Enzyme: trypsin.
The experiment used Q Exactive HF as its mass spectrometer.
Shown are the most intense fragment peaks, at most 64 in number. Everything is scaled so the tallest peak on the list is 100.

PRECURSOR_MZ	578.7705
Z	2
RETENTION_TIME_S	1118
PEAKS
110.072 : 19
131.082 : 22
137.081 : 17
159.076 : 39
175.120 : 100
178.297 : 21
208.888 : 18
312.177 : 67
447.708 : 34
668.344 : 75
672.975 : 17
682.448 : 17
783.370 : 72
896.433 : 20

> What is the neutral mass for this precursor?
1155.526 Da = 2 × (m/z − 1.00728).

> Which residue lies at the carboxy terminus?
Arginine [R].

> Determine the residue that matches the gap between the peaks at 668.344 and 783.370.
The distance between the peaks is 115.026, which fits the residue mass of aspartate (D), 115.027.

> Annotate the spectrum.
{"y1": 175.120, "y5": 668.344, "y6": 783.370, "y2": 312.177, "b2": 159.076, "y7-NH3^2": 447.708, "a2": 131.082, "immonium H": 110.072}

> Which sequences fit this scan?
TGSQDQEVHR
How sure: firm

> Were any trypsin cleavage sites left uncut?
The peptide contains none.

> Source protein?
Endoglin (ENG, P17813), residues 557 to 566.

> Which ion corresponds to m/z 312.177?
At m/z 312.177: y2, corresponding to the last 2 residues (HR), charge 1+.